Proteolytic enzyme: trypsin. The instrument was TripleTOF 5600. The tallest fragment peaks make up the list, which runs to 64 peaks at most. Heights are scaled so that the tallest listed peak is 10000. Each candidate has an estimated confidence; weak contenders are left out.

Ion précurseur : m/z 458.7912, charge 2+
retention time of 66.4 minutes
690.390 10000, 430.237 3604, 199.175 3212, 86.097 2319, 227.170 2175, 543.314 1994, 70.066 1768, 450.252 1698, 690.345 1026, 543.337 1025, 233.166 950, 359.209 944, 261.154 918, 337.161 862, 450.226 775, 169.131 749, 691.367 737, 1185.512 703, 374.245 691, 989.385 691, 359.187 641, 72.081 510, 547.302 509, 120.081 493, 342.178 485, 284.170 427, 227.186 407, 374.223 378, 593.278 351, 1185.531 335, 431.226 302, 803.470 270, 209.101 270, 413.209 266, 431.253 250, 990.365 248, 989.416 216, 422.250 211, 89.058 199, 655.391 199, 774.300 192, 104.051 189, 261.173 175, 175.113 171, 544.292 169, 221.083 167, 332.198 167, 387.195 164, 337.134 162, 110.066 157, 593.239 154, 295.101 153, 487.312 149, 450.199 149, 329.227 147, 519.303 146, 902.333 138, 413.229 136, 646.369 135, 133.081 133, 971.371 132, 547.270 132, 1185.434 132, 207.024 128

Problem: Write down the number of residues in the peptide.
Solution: The peptide has 8 residues.

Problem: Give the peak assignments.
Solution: y(1) 175.11 | y(3) 359.21 | y(4) 430.24 | y(5) 543.31 | y(6) 690.39 | y(7) 803.47 | b(2) 227.17 | b(3) 374.25 | b(4) 487.31 | b(6) 655.39 | y(3)-17 342.18 | y(4)-17 413.21 | a(2) 199.18 | precursor-17^2+ 450.25 | internal IF-28 233.17 | internal IF 261.15 | internal FLA 332.20 | imm(P) 70.07 | imm(L/I) 86.10 | imm(F) 120.08

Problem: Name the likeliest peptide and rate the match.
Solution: LIFLAPSR, near certain, 99%

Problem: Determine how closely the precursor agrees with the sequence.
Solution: The deviation from the calculated m/z of 458.7844 is +14.9 ppm.

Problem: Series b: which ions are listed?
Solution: b2, b3, b4 and b6.

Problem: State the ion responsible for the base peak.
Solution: What appears at m/z 690.390 is y(6), namely the last 6 residues (FLAPSR), charge 1+.